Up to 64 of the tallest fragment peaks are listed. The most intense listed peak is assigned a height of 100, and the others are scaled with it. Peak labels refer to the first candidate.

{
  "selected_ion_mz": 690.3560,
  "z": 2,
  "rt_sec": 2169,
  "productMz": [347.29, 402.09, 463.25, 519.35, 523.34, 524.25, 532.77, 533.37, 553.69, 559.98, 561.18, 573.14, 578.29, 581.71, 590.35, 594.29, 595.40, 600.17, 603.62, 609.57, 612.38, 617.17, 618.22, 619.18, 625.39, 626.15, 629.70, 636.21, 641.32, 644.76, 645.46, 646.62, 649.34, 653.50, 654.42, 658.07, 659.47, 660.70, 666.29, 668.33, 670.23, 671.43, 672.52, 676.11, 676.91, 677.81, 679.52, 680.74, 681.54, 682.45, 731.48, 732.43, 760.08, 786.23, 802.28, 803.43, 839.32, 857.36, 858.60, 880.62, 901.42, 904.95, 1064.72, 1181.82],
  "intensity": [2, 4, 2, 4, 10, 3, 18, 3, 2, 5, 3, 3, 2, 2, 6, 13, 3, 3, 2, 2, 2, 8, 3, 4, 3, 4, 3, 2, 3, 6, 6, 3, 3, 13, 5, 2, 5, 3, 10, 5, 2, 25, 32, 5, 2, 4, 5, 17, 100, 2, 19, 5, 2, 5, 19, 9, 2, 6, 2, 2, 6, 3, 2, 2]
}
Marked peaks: 523.34 is y4, 594.29 is y5, 731.48 is y6, 802.28 is y7, 901.42 is y8, 532.77 is y9^2+, 578.29 is b5, 649.34 is b6, 786.23 is b7, 857.36 is b8, 839.32 is b8-H2O, 681.54 is parent-H2O^2+, 524.25 is y4 isotope, 595.40 is y5 isotope, 732.43 is y6 isotope, 803.43 is y7 isotope
Call: EADYVAHATQLR[Label:13C(6)]
Match confidence: confident, 99%
Elemental formula: C53[13C]6H92N18O20
Theoretical neutral mass: 1378.6937 Da
Mass error: +2.7 ppm
Bond coverage: 6 of 11
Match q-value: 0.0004
Protein match: Heme-binding protein 1 (Hebp1, Q9R257)
Protein positions: 141-152
Neutral mass: 1378.697 Da
Order taken from the database: E1-D3, T9-R12

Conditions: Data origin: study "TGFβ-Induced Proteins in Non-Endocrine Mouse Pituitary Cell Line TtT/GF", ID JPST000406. Taxonomy: Mus musculus. Proteolysis was carried out with trypsin. Spectra were acquired on LTQ Orbitrap. Fragment m/z values are accurate only to about 0.5.